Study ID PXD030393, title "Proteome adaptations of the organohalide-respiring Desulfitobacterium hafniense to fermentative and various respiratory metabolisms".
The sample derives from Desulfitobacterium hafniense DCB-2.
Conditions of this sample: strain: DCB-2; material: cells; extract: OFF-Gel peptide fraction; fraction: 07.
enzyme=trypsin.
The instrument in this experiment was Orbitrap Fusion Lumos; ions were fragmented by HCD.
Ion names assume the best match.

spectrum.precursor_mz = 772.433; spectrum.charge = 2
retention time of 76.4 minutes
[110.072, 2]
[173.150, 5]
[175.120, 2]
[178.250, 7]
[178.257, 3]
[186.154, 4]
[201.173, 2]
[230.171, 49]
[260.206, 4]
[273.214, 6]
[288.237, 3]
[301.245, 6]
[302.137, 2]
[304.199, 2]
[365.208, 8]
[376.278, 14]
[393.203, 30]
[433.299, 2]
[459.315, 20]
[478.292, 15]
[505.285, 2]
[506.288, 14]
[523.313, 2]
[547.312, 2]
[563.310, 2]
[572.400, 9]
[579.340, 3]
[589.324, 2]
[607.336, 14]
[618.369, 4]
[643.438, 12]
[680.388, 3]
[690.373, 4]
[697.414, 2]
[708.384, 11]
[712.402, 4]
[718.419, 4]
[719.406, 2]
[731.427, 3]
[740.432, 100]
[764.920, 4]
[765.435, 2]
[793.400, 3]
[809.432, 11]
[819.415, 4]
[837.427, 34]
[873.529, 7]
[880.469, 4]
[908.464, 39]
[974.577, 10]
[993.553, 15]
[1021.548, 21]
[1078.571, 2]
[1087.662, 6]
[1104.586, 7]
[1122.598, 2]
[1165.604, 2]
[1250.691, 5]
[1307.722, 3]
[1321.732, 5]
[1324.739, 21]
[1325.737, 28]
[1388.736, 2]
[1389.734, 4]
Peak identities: 376.28 is y1, 523.31 is y2, 393.20 is b1, 506.29 is b2, 607.34 is b3, 708.38 is b4, 837.43 is b5, 908.46 is b6, 1021.55 is b7, 459.32 is y2-CH4SO, 572.40 is y3-CH4SO, 643.44 is y4-CH4SO, 873.53 is y6-CH4SO, 974.58 is y7-CH4SO, 1087.66 is y8-CH4SO, 589.32 is b3-H2O, 690.37 is b4-H2O, 819.42 is b5-H2O, 1104.59 is b8-CH4SO, 365.21 is a1, 478.29 is a2, 579.34 is a3, 680.39 is a4, 809.43 is a5, 880.47 is a6, 993.55 is a7, 740.43 is precursor-CH4SO++, 302.14 is internal-TEA, 230.17 is tag ion
Best match: (tmt)-M(diox)ITTEAIM(ox)K(tmt) (90%)
PTMs: a TMT 6/10/11-plex tag on the N-terminus, dioxidation on M1, oxidation on M8 and a TMT 6/10/11-plex tag on K9; Formula: C60[13C]8H120N12[15N]2O21S2; Calculated mass: 1542.8403 Da; Matched intensity: 75%; Backbone bonds with an ion: 8 of 8; Precursor neutral mass: 1542.851 Da; Residues the ladder does not order: none